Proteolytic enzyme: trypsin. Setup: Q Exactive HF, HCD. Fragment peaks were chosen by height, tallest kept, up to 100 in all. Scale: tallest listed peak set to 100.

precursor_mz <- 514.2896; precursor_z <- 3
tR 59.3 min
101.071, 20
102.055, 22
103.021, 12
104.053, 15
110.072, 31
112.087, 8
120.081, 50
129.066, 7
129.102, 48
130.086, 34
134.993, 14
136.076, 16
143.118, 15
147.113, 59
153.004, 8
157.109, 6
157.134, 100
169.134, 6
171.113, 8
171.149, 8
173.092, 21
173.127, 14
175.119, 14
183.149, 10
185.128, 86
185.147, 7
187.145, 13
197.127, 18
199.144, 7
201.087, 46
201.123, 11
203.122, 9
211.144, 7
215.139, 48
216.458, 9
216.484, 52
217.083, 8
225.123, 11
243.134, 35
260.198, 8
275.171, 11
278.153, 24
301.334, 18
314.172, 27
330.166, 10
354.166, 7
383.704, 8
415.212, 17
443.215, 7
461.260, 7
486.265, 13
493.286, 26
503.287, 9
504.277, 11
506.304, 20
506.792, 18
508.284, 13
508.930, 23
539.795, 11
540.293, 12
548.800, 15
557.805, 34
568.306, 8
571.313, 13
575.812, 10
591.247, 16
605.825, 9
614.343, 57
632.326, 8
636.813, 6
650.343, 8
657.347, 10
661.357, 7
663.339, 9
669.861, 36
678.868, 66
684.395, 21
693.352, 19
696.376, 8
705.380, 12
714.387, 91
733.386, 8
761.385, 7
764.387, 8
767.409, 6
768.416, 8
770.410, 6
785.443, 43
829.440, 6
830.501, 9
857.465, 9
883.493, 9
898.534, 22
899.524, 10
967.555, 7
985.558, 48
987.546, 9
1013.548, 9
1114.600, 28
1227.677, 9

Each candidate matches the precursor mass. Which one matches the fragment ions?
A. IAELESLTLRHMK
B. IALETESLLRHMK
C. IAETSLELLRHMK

A, peptide IAELESLTLRHMK. b and y ions matched to peaks: 18 for A, 13 for B and 12 for C.

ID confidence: 0.99
Fragment annotation: 102.06 imm. E, 104.05 imm. M, 110.07 imm. H, 112.09 imm. R-NH3, 129.10 y1-H2O, 130.09 y1-NH3, 147.11 y1, 157.13 a2, 173.09 internal AE-CO, 173.13 internal SL-CO, 185.13 b2, 187.15 internal LT-CO, 197.13 internal LT-H2O, 201.09 internal AE, 201.12 internal SL, 215.14 internal LT, 217.08 internal ES, 225.12 internal EL-H2O, 243.13 internal EL, 278.15 y2, 314.17 b3, 330.17 internal LES, 415.21 y3, 443.22 internal AELE, 493.29 y8++, 508.28 precursor-H2O+++, 548.80 y9-H2O++, 557.81 y9++, 571.31 y4, 614.34 y10++, 669.86 y11-H2O++, 678.87 y11++, 684.40 y5, 705.38 y12-H2O++, 714.39 y12++, 768.42 y6-NH3, 785.44 y6, 857.47 b8, 898.53 y7, 967.56 y8-H2O, 985.56 y8, 1114.60 y9, 1227.68 y10